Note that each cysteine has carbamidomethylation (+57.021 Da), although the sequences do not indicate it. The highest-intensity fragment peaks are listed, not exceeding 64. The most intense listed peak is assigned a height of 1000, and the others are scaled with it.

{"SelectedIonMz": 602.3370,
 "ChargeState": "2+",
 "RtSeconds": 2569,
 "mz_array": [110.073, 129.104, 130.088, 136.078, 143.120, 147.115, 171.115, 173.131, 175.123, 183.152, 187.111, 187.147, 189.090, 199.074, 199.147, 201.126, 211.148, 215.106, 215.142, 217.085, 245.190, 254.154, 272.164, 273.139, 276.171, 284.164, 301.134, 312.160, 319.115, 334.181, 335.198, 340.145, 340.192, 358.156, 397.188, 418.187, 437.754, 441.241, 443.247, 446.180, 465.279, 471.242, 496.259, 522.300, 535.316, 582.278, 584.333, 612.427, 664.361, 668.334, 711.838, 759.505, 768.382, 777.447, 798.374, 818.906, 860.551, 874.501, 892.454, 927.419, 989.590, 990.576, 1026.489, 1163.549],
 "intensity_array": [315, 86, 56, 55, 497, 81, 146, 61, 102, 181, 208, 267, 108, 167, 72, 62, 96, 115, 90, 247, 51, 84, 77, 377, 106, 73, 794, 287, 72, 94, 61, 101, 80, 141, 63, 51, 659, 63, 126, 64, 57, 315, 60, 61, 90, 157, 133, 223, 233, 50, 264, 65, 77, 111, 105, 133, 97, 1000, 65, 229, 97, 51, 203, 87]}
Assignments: y1 (147.115), y3 (335.198), y5 (535.316), y6 (664.361), y7 (777.447), y8 (874.501), y8++ (437.754), b2 (217.085), y1-H2O (129.104), y1-NH3 (130.088), b2-H2O (199.074), b3-H2O (312.160), b5-H2O (522.300), a2 (189.090), int. PIE (340.192), int. PIET (441.241)
Rank 1: DTIPIETVSTK
Match probability: 99%
Modifications: none | Formula: C52H90N12O20 | Calculated monoisotopic mass: 1202.6394 Da | Error: +16.6 ppm | Matched intensity: 33% | Backbone bonds with an ion: 7 of 10 | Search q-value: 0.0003 | Order taken from the database: D1-T2, T7-V8, S9-T10
Likely co-fragmented peptide: GITISTAHVEYETETR, 3+, precursor 602.98. Ions: b2 (171.115), y1 (175.123), b3 (272.164), y2 (276.171), y6 (798.374), y7 (927.419), y8 (1026.489), y9 (1163.549)

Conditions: Digestion: trypsin. Setup: Q Exactive HF-X, HCD.